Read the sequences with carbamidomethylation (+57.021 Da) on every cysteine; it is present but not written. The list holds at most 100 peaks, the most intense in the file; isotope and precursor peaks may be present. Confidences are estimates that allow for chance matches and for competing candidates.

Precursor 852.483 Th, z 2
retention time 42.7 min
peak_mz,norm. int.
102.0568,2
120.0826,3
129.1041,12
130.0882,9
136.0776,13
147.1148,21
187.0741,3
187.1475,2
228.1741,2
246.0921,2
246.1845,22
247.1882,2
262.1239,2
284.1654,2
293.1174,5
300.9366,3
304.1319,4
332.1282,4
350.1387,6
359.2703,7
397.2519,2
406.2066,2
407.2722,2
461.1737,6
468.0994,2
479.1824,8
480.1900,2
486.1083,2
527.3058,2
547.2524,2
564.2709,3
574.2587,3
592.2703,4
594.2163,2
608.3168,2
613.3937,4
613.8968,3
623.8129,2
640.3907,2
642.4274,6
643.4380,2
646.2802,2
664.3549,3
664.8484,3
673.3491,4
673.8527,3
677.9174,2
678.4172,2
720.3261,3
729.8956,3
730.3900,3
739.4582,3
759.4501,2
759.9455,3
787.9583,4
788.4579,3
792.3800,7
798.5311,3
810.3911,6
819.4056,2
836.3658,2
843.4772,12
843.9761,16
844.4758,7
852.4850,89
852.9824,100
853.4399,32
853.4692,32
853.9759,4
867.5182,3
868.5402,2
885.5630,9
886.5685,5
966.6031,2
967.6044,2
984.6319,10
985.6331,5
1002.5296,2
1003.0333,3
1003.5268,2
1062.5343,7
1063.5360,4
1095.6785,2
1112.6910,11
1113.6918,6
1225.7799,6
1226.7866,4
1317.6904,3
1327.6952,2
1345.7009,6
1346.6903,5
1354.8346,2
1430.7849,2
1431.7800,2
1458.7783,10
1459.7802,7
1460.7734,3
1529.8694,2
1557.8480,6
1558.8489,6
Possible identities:
#1 EGYELQVSRPSVIVK | 99%
Elemental formula: C76H126N20O24 | Monoisotopic mass: 1702.9254 Da | Intensity explained: 78% | Bonds covered: 13 of 14 | From protein: Large ribosomal subunit assembly factor BipA (typA, A0A2R8A0V0)
Assignments:
147.1148,y1
246.1845,y2
359.2703,y3
642.4274,y6
798.5311,y7
885.5630,y8
984.6319,y9
1112.6910,y10
1225.7799,y11
613.3937,y11++
1354.8346,y12
677.9174,y12++
759.4501,y13++
787.9583,y14++
187.0741,b2
350.1387,b3
479.1824,b4
592.2703,b5
720.3261,b6
819.4056,b7
1062.5343,b9
623.8129,b11++
1345.7009,b12
673.3491,b12++
1458.7783,b13
729.8956,b13++
1557.8480,b14
129.1041,y1-H2O
130.0882,y1-NH3
228.1741,y2-H2O
868.5402,y8-NH3
967.6044,y9-NH3
332.1282,b3-H2O
461.1737,b4-H2O
574.2587,b5-H2O
102.0568,a1
564.2709,a5
1317.6904,a12
1430.7849,a13
843.4772,precursor-H2O++
843.9761,precursor-NH3++
852.4850,precursor++
284.1654,internal-PSV
293.1174,internal-YE
397.2519,internal-PSVI
136.0776,imm(Y)
247.1882,y2 isotope
480.1900,b4 isotope
613.8968,y11++ isotope
673.8527,b12++ isotope
678.4172,y12++ isotope
759.9455,y13++ isotope
788.4579,y14++ isotope
844.4758,precursor-NH3++ isotope
852.9824,precursor++ isotope
886.5685,y8 isotope
985.6331,y9 isotope
1063.5360,b9 isotope
1113.6918,y10 isotope
1226.7866,y11 isotope
1431.7800,a13 isotope
1459.7802,b13 isotope
1460.7734,b13 2nd isotope
1558.8489,b14 isotope

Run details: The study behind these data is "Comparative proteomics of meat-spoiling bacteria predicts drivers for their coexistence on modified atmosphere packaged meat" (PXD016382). The sample: material: bacterial cells; medium: meat simulation medium; time: exponential growth phase. The peptides come from proteins digested with trypsin. MS2 spectra: HCD, acquired on Q Exactive HF-X.